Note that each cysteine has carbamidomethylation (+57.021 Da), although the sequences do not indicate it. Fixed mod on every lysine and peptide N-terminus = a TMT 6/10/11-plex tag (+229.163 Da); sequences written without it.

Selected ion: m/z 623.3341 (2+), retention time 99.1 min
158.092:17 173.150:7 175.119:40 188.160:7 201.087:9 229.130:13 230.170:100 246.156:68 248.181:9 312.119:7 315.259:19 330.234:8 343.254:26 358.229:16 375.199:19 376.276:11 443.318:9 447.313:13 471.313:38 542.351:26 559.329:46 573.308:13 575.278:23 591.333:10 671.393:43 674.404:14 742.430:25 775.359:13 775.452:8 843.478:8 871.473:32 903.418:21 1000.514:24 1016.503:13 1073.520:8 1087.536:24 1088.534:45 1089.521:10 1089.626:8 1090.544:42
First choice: LQAEAEEAR [0.99]
Chemical formula: C49[13C]4H89N14[15N]O19; Calculated mass: 1244.6564 Da; Explained intensity: 64%; Bond coverage: 8 of 8; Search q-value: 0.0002; Protein's organism: Homo sapiens; Order not fixed by the main ion series: none
Ion assignments:
158.092 y1-NH3+
175.119 y1+
201.087 internal AE
229.130 y2-NH3+
230.170 cleaved tag
246.156 y2+
315.259 a1+
343.254 b1+
375.199 y3+
443.318 a2+
471.313 b2+
542.351 b3+
575.278 y5+
671.393 b4+
742.430 b5+
775.359 y7+
843.478 a6+
871.473 b6+
903.418 y8+
1000.514 b7+

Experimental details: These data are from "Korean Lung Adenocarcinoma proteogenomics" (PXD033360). Organism of origin: Homo sapiens. Experimental condition: material: lung tissue; clinical group: never-smoker lung adenocarcinoma without EGFR or ALK alteration; extract: tryptic peptides, high-pH reversed-phase fraction, global proteome; fraction: 17. Protease: trypsin. Spectra from Q Exactive, fragmentation method HCD.